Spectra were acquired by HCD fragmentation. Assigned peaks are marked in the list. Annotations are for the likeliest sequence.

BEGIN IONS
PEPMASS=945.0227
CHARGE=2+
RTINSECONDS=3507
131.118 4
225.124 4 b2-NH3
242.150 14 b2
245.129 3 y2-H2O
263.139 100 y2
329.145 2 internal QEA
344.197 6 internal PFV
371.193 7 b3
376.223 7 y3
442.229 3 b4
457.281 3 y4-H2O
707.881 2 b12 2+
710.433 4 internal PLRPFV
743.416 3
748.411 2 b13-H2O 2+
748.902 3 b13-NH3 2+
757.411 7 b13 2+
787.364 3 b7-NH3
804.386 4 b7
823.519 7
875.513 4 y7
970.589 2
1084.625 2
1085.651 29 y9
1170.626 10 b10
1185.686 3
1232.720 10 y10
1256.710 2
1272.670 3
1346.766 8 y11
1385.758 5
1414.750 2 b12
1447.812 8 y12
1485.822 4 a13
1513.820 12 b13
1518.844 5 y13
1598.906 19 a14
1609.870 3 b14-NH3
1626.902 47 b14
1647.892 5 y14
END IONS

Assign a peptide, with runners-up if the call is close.
* LQEATNFPLRPFVIPF (0.99)